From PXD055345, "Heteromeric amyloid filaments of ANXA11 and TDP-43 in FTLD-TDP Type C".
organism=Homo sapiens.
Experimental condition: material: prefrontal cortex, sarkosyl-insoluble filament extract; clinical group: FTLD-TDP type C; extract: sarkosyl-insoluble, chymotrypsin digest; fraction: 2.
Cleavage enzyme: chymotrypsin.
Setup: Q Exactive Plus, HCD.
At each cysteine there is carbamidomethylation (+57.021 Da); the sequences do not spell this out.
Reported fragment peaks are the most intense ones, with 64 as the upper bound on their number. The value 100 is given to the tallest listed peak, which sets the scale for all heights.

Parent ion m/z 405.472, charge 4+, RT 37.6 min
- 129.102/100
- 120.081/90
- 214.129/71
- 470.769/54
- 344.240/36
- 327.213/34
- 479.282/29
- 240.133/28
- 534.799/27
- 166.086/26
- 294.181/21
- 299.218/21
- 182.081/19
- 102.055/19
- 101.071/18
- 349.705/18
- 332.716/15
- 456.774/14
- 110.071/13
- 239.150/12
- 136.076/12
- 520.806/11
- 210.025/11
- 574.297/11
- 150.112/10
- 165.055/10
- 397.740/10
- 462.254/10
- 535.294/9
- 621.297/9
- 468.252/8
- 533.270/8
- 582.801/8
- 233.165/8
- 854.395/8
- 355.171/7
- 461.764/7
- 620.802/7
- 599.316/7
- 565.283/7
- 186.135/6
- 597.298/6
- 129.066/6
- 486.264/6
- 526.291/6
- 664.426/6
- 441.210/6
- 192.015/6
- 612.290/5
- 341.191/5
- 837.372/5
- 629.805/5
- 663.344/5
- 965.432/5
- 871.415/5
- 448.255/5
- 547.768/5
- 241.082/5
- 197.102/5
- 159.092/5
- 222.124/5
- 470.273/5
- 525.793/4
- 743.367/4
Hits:
#1 RGLQSRIEQEQKF - confident, 99%
Modified residues: none
Formula: C69H115N23O22
Theoretical neutral mass: 1617.8587 Da
Intensity explained: 49%
Bonds covered: 9 of 12
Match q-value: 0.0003
Neutral mass: 1617.859 Da
Fragment assignments:
- Q immonium, 101.071
- E immonium, 102.055
- F immonium, 120.081
- y1+, 166.086
- a2+, 186.135
- b2-NH3+, 197.102
- b2+, 214.129
- y2+, 294.181
- a3+, 299.218
- b3+, 327.213
- b6-NH3++, 341.191
- b6++, 349.705
- b8-H2O++, 461.764
- b8-NH3++, 462.254
- b8++, 470.769
- int SRIE, 486.264
- b9-H2O++, 525.793
- b9-NH3++, 526.291
- y4-H2O+, 533.270
- b9++, 534.799
- y9++, 582.801
- b10++, 599.316
- b11++, 663.344